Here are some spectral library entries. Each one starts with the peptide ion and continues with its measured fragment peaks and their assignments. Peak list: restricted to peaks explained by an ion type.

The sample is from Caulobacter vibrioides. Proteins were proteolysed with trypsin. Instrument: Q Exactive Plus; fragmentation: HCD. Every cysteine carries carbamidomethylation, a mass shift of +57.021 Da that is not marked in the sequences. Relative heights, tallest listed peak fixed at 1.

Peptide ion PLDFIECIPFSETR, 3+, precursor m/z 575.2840
133.043 0.195 (Imm-C(cam))
211.146 0.049 (b2)
217.133 0.070 (PF-CO internal)
245.129 0.050 (PF internal)
276.166 0.180 (y2)
326.169 0.303 (b3)
368.685 0.200 (y6(2+))
445.246 0.076 (a4)
473.240 0.228 (b4)
492.241 0.182 (y4)
586.325 0.104 (b5)
639.309 0.198 (y5)
715.371 0.152 (b6)
736.362 1.000 (y6)
Reliability: 99%

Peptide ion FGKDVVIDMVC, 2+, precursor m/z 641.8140
104.053 0.187 (Imm-M)
120.081 0.136 (Imm-F)
133.043 0.145 (Imm-C(cam))
179.049 1.000 (y1)
278.117 0.245 (y2)
312.227 0.568 (VVI internal)
437.735 0.061 (b8(2+))
547.285 0.098 (b5)
646.354 0.077 (b6)
874.459 0.154 (b8)
1005.505 0.097 (b9)
Reliability: 99%